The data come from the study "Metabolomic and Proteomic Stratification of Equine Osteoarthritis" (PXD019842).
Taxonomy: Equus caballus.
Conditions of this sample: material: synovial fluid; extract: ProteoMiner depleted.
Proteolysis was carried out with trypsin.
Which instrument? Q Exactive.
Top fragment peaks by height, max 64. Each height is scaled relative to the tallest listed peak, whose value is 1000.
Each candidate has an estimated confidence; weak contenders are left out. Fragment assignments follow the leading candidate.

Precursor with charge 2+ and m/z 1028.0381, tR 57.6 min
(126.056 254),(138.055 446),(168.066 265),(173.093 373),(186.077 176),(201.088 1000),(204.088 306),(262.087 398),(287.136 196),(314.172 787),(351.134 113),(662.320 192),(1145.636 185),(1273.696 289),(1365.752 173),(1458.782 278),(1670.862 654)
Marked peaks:
173.093,a2
201.088,b2
262.087,TC(cam) internal
314.172,b3
351.134,y3
662.320,y6
1145.636,y10
1273.696,y12
1458.782,y14
1670.862,y16
Leading candidate: AELAPDGQGATLRIPITC(cam)TA, probability 90%
Elemental formula: C87H147N25O30S; Calculated mass: 2054.0466 Da; Precursor error: +7.3 ppm; Intensity explained: 70%; Backbone bonds with an ion: 8 of 19; Observed mass: 2054.062 Da